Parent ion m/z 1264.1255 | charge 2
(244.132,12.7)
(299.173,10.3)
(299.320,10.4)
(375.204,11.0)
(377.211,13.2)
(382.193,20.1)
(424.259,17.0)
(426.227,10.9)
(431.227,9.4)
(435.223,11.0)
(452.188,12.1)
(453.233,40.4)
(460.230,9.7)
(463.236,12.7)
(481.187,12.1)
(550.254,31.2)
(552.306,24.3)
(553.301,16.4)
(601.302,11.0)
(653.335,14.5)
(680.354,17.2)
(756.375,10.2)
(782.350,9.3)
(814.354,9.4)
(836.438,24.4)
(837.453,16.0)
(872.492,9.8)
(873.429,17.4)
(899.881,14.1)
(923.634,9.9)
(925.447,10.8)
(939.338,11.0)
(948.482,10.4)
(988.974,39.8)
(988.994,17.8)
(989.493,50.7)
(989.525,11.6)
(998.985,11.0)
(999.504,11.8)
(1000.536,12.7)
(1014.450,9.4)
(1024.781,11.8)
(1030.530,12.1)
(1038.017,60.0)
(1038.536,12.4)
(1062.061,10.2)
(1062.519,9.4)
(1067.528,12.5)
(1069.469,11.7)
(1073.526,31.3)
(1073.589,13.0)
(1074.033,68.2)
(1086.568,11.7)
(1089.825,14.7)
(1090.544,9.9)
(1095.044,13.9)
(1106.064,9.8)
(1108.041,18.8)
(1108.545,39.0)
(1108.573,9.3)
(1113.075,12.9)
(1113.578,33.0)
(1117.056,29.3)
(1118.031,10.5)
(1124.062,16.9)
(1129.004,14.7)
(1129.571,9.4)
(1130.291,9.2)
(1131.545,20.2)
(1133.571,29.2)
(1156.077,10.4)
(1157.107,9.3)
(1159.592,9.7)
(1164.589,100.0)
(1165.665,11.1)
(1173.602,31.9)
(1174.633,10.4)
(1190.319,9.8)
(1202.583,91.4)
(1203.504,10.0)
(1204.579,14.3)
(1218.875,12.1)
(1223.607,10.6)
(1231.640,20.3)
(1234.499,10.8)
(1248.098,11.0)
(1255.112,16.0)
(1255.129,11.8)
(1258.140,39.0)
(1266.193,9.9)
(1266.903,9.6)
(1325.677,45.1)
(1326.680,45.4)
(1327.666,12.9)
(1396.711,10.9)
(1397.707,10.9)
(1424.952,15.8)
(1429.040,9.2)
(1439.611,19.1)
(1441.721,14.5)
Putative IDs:
* VYTADPYHALAPAASYGVGAVASLY | almost certain, 99%
Calculated monoisotopic mass: 2526.2431 Da | Bond coverage: 13 of 24 | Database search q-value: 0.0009 | From protein: RNA binding protein fox-1 homolog 2 (RBFOX2, O43251) | Protein's organism: Homo sapiens | Peptide ends: one end was not made by the enzyme
Annotated peaks: 382.193 (y3) | 453.233 (y4) | 552.306 (y5) | 680.354 (y7) | 836.438 (y9) | 999.504 (y10) | 1086.568 (y11) | 1325.677 (y14) | 1396.711 (y15) | 989.493 (y20²⁺) | 435.223 (b4) | 550.254 (b5) | 1131.545 (b10) | 1202.583 (b11) | 1441.721 (b14) | 1038.017 (b21²⁺) | 1073.526 (b22²⁺) | 1117.056 (b23²⁺) | 1173.602 (b24²⁺) | 1124.062 (y23-H2O²⁺) | 1108.041 (b23-H2O²⁺) | 1164.589 (b24-H2O²⁺) | 1255.129 (parent-H2O²⁺) | 299.173 (int GAVA) | 1074.033 (b22²⁺ iso1) | 1108.545 (b23-H2O²⁺ iso1) | 1326.680 (y14 iso1) | 1397.707 (y15 iso1)

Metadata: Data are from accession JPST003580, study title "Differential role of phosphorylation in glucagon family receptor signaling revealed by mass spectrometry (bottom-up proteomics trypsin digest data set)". Origin (species): Homo sapiens. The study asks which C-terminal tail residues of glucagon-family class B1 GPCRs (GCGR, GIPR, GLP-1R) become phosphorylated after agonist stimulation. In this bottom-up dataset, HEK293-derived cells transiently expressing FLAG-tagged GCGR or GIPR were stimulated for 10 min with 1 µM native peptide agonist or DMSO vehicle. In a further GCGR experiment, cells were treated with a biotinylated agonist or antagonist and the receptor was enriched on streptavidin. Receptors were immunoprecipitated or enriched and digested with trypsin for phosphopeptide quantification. Conditions of this sample: strain: FreeStyle 293-F; material: cells; treatment: biotinylated GCGR agonist; dose: 1 µM; time: 10 min. The digest was prepared with trypsin.